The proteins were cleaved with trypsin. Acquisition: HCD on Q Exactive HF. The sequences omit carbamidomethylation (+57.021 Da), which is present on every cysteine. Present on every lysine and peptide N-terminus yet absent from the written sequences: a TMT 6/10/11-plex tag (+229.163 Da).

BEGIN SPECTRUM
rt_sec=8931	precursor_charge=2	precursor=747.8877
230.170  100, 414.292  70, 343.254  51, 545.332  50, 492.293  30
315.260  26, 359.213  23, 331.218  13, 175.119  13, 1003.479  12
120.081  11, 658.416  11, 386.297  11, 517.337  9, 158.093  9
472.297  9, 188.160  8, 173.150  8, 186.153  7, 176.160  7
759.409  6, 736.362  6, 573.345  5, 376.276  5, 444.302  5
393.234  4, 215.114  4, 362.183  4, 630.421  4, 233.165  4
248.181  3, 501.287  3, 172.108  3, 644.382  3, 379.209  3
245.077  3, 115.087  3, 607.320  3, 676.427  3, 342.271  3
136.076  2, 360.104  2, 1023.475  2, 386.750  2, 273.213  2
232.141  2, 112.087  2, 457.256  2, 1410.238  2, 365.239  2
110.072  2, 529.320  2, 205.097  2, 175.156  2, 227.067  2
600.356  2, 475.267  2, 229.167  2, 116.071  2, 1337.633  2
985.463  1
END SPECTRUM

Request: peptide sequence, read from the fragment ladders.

A precursor at m/z 747.8877 with charge 2+ means a neutral mass of 1493.761 Da.

For the y series, read from the C-terminus and start from water plus a proton (19.018):
y1 175.119: +156.101 = R
y2 232.141: +57.022 = G
y3 379.209: +147.068 = F
y4 492.293: +113.084 = L/I
y5 607.320: +115.027 = D
y6 736.362: +129.042 = E
y 1023.475: +287.113 = tentatively T + W, order unknown
MH+ - last y ion: 471.29 = tentatively E + L/I, after taking off the terminal +229.16, order unknown

The b ions, taken from the N-terminus, build up from a proton (1.007):
b1 359.213: +358.206 = E with the terminal +229.16
b2 472.297: +113.084 = L/I
b3 573.345: +101.048 = T
b4 644.382: +71.037 = A
b5 759.409: +115.027 = D
b7 1003.479: +244.070 = tentatively D + E, or M(+15.99) + P, order unknown

Match: ELTADEDLFGR, calculated mass 1493.756 Da. The mass differences alone cannot distinguish L from I.

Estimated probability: 0.99
Fragment matches: Imm-R-NH3 = 112.09, Imm-F = 120.08, y1-NH3 = 158.09, y1 = 175.12, y2-NH3 = 215.11, tag ion = 230.17, y2 = 232.14, a1 = 331.22, b1 = 359.21, DED internal = 360.10, y3-NH3 = 362.18, y3 = 379.21, a2 = 444.30, b2 = 472.30, y4-NH3 = 475.27, y4 = 492.29, b3 = 573.35, y5 = 607.32, b4 = 644.38, y6 = 736.36, b5 = 759.41, b7-H2O = 985.46, b7 = 1003.48, y9 = 1023.48